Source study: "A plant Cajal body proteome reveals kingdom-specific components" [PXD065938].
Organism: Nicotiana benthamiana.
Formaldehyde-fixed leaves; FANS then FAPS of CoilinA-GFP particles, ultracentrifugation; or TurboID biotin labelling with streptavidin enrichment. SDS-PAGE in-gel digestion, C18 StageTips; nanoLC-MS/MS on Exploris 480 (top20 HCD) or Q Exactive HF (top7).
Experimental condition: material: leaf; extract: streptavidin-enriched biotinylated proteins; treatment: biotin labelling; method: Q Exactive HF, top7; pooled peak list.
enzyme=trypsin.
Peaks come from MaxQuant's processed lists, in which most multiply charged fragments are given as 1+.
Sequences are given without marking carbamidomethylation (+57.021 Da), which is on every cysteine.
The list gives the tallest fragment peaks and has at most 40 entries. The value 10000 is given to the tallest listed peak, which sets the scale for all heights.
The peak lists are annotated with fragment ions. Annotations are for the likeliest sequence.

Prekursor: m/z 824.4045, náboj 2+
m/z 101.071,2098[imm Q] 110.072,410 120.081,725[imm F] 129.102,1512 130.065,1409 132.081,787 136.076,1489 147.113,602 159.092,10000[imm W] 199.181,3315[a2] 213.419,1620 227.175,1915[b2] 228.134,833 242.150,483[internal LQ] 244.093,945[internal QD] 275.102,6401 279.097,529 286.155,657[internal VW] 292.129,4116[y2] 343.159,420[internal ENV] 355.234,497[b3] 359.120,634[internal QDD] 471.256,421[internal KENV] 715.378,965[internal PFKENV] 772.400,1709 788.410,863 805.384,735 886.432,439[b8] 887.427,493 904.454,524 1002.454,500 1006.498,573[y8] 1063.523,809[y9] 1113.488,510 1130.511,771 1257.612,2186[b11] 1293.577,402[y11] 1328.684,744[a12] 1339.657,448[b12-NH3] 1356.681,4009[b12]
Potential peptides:
1. LLQDDGPFKENVWS (confidence 99%)
Mods: none
Intensity explained: 63%
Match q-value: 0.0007
Stretches of unproven order: P7-F8, K9-N11, W13-S14